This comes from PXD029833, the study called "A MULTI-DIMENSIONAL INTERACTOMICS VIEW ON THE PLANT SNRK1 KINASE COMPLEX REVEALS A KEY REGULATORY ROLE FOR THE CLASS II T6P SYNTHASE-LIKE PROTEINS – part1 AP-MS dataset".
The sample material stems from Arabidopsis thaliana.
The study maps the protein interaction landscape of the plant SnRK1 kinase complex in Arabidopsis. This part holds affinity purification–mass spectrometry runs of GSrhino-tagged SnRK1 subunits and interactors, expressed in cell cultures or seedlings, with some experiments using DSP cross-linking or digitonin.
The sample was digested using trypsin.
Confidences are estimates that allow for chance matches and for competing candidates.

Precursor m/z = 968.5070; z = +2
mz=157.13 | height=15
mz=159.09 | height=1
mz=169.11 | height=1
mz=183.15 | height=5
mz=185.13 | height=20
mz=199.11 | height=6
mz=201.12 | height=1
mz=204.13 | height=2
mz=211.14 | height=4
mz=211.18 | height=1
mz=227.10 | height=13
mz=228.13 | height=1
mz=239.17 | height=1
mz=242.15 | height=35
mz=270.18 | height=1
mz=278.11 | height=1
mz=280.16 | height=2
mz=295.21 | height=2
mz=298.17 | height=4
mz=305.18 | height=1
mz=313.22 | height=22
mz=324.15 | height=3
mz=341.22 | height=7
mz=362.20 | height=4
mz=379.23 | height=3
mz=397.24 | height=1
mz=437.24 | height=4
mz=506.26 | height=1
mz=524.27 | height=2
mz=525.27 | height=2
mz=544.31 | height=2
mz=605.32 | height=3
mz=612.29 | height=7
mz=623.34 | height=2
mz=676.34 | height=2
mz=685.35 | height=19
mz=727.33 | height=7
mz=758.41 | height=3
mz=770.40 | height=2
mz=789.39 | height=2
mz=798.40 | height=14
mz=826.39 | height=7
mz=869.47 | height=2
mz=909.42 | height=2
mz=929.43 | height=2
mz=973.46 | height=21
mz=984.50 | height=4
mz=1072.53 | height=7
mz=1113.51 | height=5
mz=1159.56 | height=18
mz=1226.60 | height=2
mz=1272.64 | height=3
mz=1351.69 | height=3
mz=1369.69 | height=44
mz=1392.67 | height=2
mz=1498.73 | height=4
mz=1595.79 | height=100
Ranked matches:
#1 AIGVPEPLSVFVDSYGTGK: 99%
Chemical formula: C89H138N20O28 | Explained intensity: 92% | Bonds covered: 16 of 18 | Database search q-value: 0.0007 | Organism: Arabidopsis thaliana | Termini: one end was not made by the enzyme
Interpreted peaks: 204.13 y_2+ +GK, 305.18 y_3+ +T, 362.20 y_4+ +G, 525.27 y_5+ +Y, 612.29 y_6+ +S, 727.33 y_7+ +D, 826.39 y_8+ +V, 973.46 y_9+ +F, 1072.53 y_10+ +V, 1159.56 y_11+ +S, 1272.64 y_12+ +L, 1369.69 y_13+ +P, 685.35 y_13++, 1498.73 y_14+ +E, 1595.79 y_15+ +P, 798.40 y_15++, 185.13 b_2+ +AI, 242.15 b_3+ +G, 341.22 b_4+ +V, 1351.69 y_13-H2O+, 676.34 y_13-H2O++, 789.39 y_15-H2O++, 157.13 a_2+, 313.22 a_4+, 183.15 internal PL-CO, 199.11 internal PE-CO, 201.12 internal LS, 211.14 internal PL, 227.10 internal PE, 270.18 internal IGV, 280.16 internal PLS-H2O, 298.17 internal PLS, 324.15 internal PEP, 397.24 internal PLSV, 437.24 internal PEPL, 524.27 internal PEPLS, 544.31 internal PLSVF, 623.34 internal PEPLSV